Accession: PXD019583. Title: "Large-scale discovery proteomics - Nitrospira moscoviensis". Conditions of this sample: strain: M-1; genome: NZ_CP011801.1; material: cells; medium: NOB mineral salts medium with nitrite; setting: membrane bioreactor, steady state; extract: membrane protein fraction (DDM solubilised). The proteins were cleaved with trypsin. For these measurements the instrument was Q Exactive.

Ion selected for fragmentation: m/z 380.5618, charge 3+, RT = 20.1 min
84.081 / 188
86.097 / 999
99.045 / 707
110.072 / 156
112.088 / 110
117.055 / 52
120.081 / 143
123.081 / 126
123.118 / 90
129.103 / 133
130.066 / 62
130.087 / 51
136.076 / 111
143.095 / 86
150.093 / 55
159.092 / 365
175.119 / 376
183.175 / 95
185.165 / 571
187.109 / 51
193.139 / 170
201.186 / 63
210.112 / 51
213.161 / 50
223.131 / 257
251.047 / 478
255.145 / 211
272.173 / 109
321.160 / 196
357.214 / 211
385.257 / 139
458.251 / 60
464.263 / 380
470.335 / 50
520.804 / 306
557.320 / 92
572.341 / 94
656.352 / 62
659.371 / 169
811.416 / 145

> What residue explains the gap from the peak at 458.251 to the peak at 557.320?
It works out to 99.069, which fits valine (V) (residue mass 99.068).

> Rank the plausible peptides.
#1 VLVDRVWPR (prob. 99%)

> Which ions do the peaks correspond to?
y1+ = 175.12; y2+ = 272.17; y3+ = 458.25; y4+ = 557.32; y5++ = 357.21; y7++ = 464.26; y8++ = 520.80; b2+ = 213.16; y2-NH3+ = 255.15; y6-NH3+ = 811.42; a2+ = 185.17; Imm-L/I = 86.10; Imm-R-NH3 = 112.09; Imm-W = 159.09

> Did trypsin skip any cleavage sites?
Count: 1. Location: after R5.

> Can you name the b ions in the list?
b2.